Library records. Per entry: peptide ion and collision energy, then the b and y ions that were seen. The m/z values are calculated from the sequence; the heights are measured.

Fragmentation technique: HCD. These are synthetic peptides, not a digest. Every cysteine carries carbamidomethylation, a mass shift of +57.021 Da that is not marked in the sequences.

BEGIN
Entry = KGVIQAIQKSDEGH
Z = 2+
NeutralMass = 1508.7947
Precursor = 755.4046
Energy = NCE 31
mz           I(rel)       assignment
156.077      100.0        y1
213.098      58.0         y2
285.192      26.0         b3
342.141      29.0         y3
398.276      51.0         b4
526.335      21.0         b5
544.200      34.0         y5
584.838      13.0         b11^2
597.372      25.0         b6
613.312      14.0         y11^2
662.846      17.0         y12^2
672.295      33.0         y6
691.357      34.0         y13^2
710.456      35.0         b7
800.353      28.0         y7
838.515      26.0         b8
913.437      28.0         y8
984.474      64.0         y9
1112.533     22.0         y10
1168.668     27.0         b11
1225.617     26.0         y11
1297.711     24.0         b12
1354.733     28.0         b13
END

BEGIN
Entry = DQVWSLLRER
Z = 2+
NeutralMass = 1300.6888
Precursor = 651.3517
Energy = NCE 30
mz           I(rel)       assignment
175.119      16.7         y1
244.093      25.0         b2
343.161      8.3          b3
593.838      100.0        y9^2
1127.584     8.3          b9
END

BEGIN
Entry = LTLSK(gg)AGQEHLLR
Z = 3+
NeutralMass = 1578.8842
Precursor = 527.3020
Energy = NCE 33
mz           I(rel)       assignment
175.119      18.0         y1
215.139      36.0         b2
269.677      3.0          y4^2
288.203      15.0         y2
334.198      1.0          y5^2
401.287      16.0         y3
426.738      11.0         y7^2
462.257      27.0         y8^2
538.346      24.0         y4
583.325      43.0         y9^2
626.841      100.0        y10^2
667.389      20.0         y5
683.383      52.0         y11^2
733.907      30.0         y12^2
795.447      9.0          y6
852.469      58.0         y7
923.506      76.0         y8
1165.644     5.0          y9
1252.676     7.0          y10
END

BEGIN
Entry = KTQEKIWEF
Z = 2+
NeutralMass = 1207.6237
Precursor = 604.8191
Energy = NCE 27
mz           I(rel)       assignment
166.086      29.0         y1
230.150      13.0         b2
295.129      19.0         y2
358.208      6.0          b3
457.758      20.0         b7^2
481.208      22.0         y3
487.251      23.0         b4
522.280      100.0        b8^2
540.772      2.0          y8^2
594.292      4.0          y4
615.346      25.0         b5
722.387      11.0         y5
728.430      44.0         b6
851.430      12.0         y6
914.509      37.0         b7
979.488      20.0         y7
1043.552     11.0         b8
1080.536     38.0         y8
END

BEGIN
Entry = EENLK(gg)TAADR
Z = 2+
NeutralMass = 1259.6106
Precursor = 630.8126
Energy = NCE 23
mz           I(rel)       assignment
175.119      16.0         y1
259.092      11.0         b2
290.146      18.0         y2
361.183      26.0         y3
373.135      21.0         b3
388.206      2.0          y6^2
432.220      31.0         y4
444.749      11.0         y7^2
486.219      13.0         b4
501.770      55.0         y8^2
533.268      100.0        y5
566.291      7.0          y9^2
728.357      25.0         b5
775.406      76.0         y6
829.405      9.0          b6
888.490      14.0         y7
900.442      9.0          b7
971.479      7.0          b8
1002.533     20.0         y8
1086.506     7.0          b9
END

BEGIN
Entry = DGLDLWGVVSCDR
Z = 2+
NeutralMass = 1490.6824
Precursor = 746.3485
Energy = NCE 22
mz           I(rel)       assignment
175.119      5.0          y1
286.140      6.0          b3
290.146      2.0          y2
401.167      24.0         b4
450.177      11.0         y3
489.727      2.0          y8^2
514.251      33.0         b5
537.209      35.0         y4
546.269      2.0          y9^2
636.277      42.0         y5
700.330      33.0         b6
735.345      13.0         y6
757.352      5.0          b7
792.367      100.0        y7
856.420      19.0         b8
955.488      14.0         b9
978.446      73.0         y8
1042.520     2.0          b10
1091.530     14.0         y9
1206.557     13.0         y10
END

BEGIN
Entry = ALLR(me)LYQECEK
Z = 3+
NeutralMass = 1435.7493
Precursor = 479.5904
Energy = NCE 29
mz           I(rel)       assignment
147.113      4.0          y1
185.128      8.0          b2
276.155      3.0          y2
436.186      6.0          y3
468.329      3.0          b4
565.229      7.0          y4
570.279      8.0          y8^2
581.308      1.0          b9^2
581.413      4.0          b5
626.821      100.0        y9^2
683.363      21.0         y10^2
693.287      7.0          y5
744.477      4.0          b6
856.351      2.0          y6
969.435      2.0          y7
END

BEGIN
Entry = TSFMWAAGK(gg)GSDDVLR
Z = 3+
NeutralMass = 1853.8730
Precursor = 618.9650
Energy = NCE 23
mz           I(rel)       assignment
175.119      3.0          y1
189.087      27.0         b2
288.203      1.0          y2
336.155      13.0         b3
387.271      2.0          y3
467.196      7.0          b4
502.262      5.0          y8^2
530.773      20.0         y9^2
547.758      2.0          b9^2
566.291      23.0         y10^2
601.810      38.0         y11^2
617.325      4.0          y5
653.275      4.0          b5
677.298      1.0          b12^2
694.849      80.0         y12^2
704.357      6.0          y6
724.312      3.0          b6
760.370      52.0         y13^2
761.379      34.0         y7
795.349      4.0          b7
833.904      100.0        y14^2
877.420      15.0         y15^2
1003.517     1.0          y8
1060.538     6.0          y9
1131.575     5.0          y10
1202.612     3.0          y11
END

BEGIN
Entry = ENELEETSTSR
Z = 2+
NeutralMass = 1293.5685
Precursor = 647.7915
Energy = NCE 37
mz           I(rel)       assignment
175.119      15.0         y1
244.093      30.0         b2
262.151      10.0         y2
363.199      9.0          y3
373.135      18.0         b3
450.231      21.0         y4
551.278      49.0         y5
680.321      71.0         y6
809.364      100.0        y7
922.448      53.0         y8
1051.490     21.0         y9
END

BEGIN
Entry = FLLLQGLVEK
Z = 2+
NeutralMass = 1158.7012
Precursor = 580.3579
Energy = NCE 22
mz           I(rel)       assignment
147.113      4.0          y1
261.160      86.0         b2
276.155      7.0          y2
374.244      40.0         b3
393.740      1.0          y7^2
450.282      24.0         y8^2
487.328      12.0         b4
506.824      5.0          y9^2
545.329      27.0         y5
615.386      8.0          b5
672.408      1.0          b6
673.388      43.0         y6
785.492      2.0          b7
786.472      55.0         y7
884.560      2.0          b8
899.556      100.0        y8
1012.640     5.0          y9
1013.603     4.0          b9
END